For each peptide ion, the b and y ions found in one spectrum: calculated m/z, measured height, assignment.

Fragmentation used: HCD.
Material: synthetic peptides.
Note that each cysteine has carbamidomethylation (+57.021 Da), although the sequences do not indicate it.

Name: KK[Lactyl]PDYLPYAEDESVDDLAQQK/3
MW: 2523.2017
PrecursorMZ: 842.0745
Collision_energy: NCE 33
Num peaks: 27
147.113 394 y1+
275.171 251 y2+
329.218 571 b2+
403.230 476 y3+
457.753 446 b7++
474.267 830 y4+
539.284 100 b8++
574.803 126 b9++
587.351 540 y5+
639.324 116 b10++
696.838 74 b11++
702.378 494 y6+
704.361 219 b5+
817.405 921 y7+
817.445 879 b6+
854.389 127 y15++
916.473 639 y8+
1003.505 999 y9+
1077.562 366 b8+
1132.548 340 y10+
1148.599 209 b9+
1247.575 512 y11+
1277.641 188 b10+
1376.618 295 y12+
1392.668 126 b11+
1447.655 267 y13+
1707.771 91 y15+

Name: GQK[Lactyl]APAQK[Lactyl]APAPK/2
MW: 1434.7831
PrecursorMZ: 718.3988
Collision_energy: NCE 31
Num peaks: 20
147.113 430 y1+
186.087 166 b2+
244.166 645 y2+
315.203 3 y3+
386.203 666 b3+
412.255 392 y4+
441.756 30 y8++
457.241 133 b4+
483.293 94 y5+
490.282 87 y9++
525.801 16 y10++
554.293 70 b5+
625.330 9 b6+
625.859 66 y11++
683.409 106 y6+
811.467 81 y7+
882.504 49 y8+
979.557 999 y9+
1050.594 318 y10+
1250.710 139 y11+

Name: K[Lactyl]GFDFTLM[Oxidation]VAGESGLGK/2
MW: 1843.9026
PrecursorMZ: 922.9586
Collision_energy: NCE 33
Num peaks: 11
147.113 626 y1+
204.134 321 y2+
258.145 999 b2+
317.218 91 y3+
405.213 366 b3+
461.272 275 y5+
520.240 317 b4+
539.284 85 y11++
647.336 235 y7+
718.373 211 y8+
964.477 113 y10+